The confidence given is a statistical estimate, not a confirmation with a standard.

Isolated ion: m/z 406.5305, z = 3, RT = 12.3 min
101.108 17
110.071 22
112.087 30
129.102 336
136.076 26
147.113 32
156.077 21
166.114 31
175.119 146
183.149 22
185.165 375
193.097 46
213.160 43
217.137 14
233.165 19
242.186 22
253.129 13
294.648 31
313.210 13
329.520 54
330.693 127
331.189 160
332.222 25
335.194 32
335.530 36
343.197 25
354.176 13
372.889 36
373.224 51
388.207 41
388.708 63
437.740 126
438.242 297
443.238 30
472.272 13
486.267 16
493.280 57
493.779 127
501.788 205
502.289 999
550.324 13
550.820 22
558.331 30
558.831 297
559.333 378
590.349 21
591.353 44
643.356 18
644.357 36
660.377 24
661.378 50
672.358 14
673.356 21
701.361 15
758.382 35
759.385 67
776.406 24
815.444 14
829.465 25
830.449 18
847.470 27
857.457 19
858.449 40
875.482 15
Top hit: QQMLEPHTPH, highly likely, 90%
Modified residues: none | Elemental formula: C52H80N16O16S | Monoisotopic mass: 1216.5659 Da | Mass error: +3.1 ppm | Matched intensity: 2% | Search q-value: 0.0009 | Source protein: Polyphosphate kinase (ppk, B2UQN5) | Species: Akkermansia muciniphila | Order not fixed by the main ion series: Q1-E5, P6-H7
Peak identities: 110.07 -> immonium H | 156.08 -> y1 | 253.13 -> y2 | 294.65 -> y5^2 | 354.18 -> y3

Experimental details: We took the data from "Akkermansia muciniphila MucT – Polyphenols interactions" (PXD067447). The sample is from Akkermansia muciniphila ATCC BAA-835. The peptides come from proteins digested with trypsin. Fragmentation: HCD; instrument: Orbitrap Exploris 480.